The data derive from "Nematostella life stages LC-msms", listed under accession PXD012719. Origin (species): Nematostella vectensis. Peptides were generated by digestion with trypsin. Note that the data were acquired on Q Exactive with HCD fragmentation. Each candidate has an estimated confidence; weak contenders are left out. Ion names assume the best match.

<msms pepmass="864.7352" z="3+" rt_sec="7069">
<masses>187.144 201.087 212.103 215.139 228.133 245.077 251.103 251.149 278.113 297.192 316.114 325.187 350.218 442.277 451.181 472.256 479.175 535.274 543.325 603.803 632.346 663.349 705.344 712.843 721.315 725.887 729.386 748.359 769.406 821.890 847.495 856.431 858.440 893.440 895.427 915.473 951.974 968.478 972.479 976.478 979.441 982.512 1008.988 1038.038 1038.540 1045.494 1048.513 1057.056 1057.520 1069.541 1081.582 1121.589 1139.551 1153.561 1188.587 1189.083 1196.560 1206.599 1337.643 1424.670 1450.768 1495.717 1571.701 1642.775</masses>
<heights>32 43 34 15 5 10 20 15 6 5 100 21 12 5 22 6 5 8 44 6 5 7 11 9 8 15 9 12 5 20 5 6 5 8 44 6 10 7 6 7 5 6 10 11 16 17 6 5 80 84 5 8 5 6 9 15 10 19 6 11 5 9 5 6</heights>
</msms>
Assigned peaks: 442.28 [y4] | 543.33 [y5 +T] | 729.39 [y7 +AD] | 915.47 [y8 +W] | 972.48 [y9 +G] | 1069.54 [y10 +P] | 535.27 [y10 2+] | 1206.60 [y11 +H] | 603.80 [y11 2+] | 1337.64 [y12 +M] | 1424.67 [y13 +S] | 712.84 [y13 2+] | 1495.72 [y14 +A] | 748.36 [y14 2+] | 1642.78 [y15 +F] | 821.89 [y15 2+] | 895.43 [y16 2+ +F] | 951.97 [y17 2+ +I] | 1008.99 [y18 2+ +N] | 1057.52 [y19 2+ +P] | 1196.56 [y21 2+ +DY] | 201.09 [b2 +AE] | 316.11 [b3 +D] | 479.18 [b4 +Y] | 1188.59 [y11-H2O] | 1048.51 [y19-H2O 2+] | 451.18 [a4] | 212.10 [PN internal] | 228.13 [NI internal] | 245.08 [ED internal] | 325.19 [PNI internal] | 472.26 [PNIF internal]
Leading candidate: AEDYPNIFFASMHPGWADTPAVR [99%]
Modifications: none; Formula: C119H166N30O34S; Precursor error: -2.5 ppm; Backbone bonds with an ion: 17 of 22; Protein match: Dehydrogenase/reductase SDR family member 12 (NEMVEDRAFT_v1g187531, A7SAC3); Neutral mass: 2591.184 Da